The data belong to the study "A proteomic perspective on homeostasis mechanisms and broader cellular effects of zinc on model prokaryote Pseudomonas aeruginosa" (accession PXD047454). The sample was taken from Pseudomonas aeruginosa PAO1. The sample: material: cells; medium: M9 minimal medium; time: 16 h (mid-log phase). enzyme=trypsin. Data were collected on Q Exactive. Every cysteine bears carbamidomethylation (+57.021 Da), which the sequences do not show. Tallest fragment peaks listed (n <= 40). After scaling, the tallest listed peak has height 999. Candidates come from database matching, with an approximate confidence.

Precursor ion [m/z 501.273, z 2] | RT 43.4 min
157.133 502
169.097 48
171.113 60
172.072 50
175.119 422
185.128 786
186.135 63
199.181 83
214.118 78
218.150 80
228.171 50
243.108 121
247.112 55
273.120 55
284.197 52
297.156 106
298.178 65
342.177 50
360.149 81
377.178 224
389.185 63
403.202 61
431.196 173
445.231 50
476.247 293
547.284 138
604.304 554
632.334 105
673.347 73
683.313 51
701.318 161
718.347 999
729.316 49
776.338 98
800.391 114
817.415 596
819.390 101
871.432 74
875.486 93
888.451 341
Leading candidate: IAVNGAVSDR
Probability: 99%
Alternatives: none found
Monoisotopic mass: 1000.5302 Da
From protein: Sulfite reductase (cysI, Q9I2Q7)
Protein positions: 168-177
Species: Pseudomonas aeruginosa
Ions assigned:
157.133 502 a2
169.097 48 ?
171.113 60 int. AV
172.072 50 int. NG
175.119 422 y1
185.128 786 b2
186.135 63 ?
199.181 83 ?
214.118 78 int. VN
218.150 80 ?
228.171 50 ?
243.108 121 int. NGA
247.112 55 ?
273.120 55 y2-NH3
284.197 52 b3
297.156 106 ?
298.178 65 ?
342.177 50 int. AVNG
360.149 81 y3-NH3
377.178 224 y3
389.185 63 ?
403.202 61 ?
431.196 173 ?
445.231 50 ?
476.247 293 y4
547.284 138 y5
604.304 554 y6
632.334 105 ?
673.347 73 ?
683.313 51 ?
701.318 161 y7-NH3
718.347 999 y7
729.316 49 ?
776.338 98 ?
800.391 114 y8-NH3
817.415 596 y8
819.390 101 ?
871.432 74 y9-NH3
875.486 93 ?
888.451 341 y9